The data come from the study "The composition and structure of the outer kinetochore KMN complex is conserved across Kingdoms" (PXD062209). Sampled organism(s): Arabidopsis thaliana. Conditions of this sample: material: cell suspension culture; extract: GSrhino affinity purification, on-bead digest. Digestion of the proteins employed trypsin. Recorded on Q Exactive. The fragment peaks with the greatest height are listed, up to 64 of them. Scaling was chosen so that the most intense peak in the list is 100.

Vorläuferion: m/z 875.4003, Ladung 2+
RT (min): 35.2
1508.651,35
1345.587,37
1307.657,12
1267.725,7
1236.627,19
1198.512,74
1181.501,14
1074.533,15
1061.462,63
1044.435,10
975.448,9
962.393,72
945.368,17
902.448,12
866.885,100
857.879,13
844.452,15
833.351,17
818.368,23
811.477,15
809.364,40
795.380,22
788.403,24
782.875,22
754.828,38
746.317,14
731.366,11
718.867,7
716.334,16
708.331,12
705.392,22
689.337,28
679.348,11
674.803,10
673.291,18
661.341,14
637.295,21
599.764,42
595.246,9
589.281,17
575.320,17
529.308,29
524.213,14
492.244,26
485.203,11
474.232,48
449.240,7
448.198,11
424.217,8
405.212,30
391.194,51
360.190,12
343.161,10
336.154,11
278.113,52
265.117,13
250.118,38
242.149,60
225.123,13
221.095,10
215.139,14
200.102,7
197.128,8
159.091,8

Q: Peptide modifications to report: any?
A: No, nothing to report.

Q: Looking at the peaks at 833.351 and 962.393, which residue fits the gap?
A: Gap of 129.042 observed, consistent with residue mass 129.043 for glutamate (E).

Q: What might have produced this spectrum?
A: LQYFHVEEDRNWN (0.99)

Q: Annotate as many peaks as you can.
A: 159.09 imm(W), 225.12 b2-NH3, 242.15 b2, 405.21 b3, 448.20 internal YFH, 589.28 y4, 599.76 y9²⁺, 661.34 a5, 673.29 y10²⁺, 689.34 b5, 716.33 b11²⁺, 746.32 y11-NH3²⁺, 754.83 y11²⁺, 788.40 b6, 833.35 y6, 866.89 p-NH3²⁺, 945.37 y7-NH3, 962.39 y7, 1044.44 y8-NH3, 1061.46 y8, 1181.50 y9-NH3, 1198.51 y9, 1345.59 y10, 1508.65 y11